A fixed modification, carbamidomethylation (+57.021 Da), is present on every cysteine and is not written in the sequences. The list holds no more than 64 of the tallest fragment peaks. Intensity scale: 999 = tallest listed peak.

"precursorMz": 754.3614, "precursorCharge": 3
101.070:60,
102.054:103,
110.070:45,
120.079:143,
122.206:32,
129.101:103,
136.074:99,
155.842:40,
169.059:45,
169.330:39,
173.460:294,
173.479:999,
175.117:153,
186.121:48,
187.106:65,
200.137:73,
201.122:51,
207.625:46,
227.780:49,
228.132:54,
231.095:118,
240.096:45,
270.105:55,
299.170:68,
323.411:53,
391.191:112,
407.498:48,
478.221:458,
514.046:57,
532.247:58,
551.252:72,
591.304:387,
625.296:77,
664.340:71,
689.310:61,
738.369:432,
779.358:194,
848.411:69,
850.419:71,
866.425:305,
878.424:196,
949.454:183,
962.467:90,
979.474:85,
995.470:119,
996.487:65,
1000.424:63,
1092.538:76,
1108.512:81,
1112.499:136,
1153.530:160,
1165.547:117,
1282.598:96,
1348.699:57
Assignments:
101.07	imm(Q)
102.05	imm(E)
110.07	imm(H)
120.08	imm(F)
175.12	y1
200.14	int. NI-CO
201.12	int. VT
228.13	int. NI
231.10	int. TE
391.19	y3
478.22	y4
551.25	b5
591.30	y5
664.34	b6
689.31	b13-H2O(2+)
738.37	y6
779.36	b7
848.41	y7-H2O
866.43	y7
878.42	b8
979.47	b9
995.47	y8
1108.51	b10
1153.53	y10
1165.55	b11
1282.60	y11
Proposed sequence: LGEHNIDVTEGTEQFISSER
Est. probability: 99%
Other contenders: -
Modified residues: none
Formula: C95H149N27O37
Calculated mass: 2260.0608 Da
Mass error: +0.7 ppm

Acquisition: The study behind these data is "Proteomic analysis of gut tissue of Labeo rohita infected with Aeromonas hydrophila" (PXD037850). Biological source: Labeo rohita. Experimental condition: material: intestine tissue; treatment: vehicle (PBS injection); time: 48 hours post infection. Peptides were generated by digestion with trypsin. Recorded with HCD fragmentation (instrument: Orbitrap Fusion).